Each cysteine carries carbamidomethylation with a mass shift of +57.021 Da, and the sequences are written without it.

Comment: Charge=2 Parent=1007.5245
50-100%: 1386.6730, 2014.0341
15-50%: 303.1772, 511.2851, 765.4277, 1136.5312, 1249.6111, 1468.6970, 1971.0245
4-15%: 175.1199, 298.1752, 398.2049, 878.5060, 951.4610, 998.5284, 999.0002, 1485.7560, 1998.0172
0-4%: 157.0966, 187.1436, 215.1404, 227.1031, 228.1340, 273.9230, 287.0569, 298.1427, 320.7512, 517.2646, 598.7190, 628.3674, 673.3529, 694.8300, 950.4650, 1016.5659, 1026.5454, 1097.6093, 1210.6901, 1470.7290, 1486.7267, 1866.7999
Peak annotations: y1 = 175.1199; y3 = 303.1772; y5 = 517.2646; y9 = 950.4650; y11 = 1136.5312; y12 = 1249.6111; y13 = 1386.6730; y14 = 1485.7560; b1 = 157.0966; b2 = 228.1340; b6 = 628.3674; b7 = 765.4277; b8 = 878.5060; y14-NH3 = 1468.6970; b4-H2O = 398.2049; b5-H2O = 511.2851; precursor-H2O^2+ = 998.5284; precursor-NH3^2+ = 999.0002; precursor = 2014.0341; internal TL-CO = 187.1436; internal TL = 215.1404
Top candidate: (+43.01)-LASTLVHLGEYQAAVDGAR
Estimated confidence: 0.90
Monoisotopic mass: 2013.0280 Da
Matched intensity: 78%
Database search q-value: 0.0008
Neutral mass: 2013.034 Da
Stretches of unproven order: S3-L5, G9-E10, Y11-A14, V15-D16, G17-A18

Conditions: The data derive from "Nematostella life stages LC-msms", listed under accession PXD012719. The sample material stems from Nematostella vectensis. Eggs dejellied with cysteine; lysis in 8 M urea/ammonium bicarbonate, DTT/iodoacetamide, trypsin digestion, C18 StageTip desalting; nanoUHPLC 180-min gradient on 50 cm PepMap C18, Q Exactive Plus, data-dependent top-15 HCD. Peptides were produced with trypsin as the protease. Charge deconvolution was applied to those fragments whose charge was readable.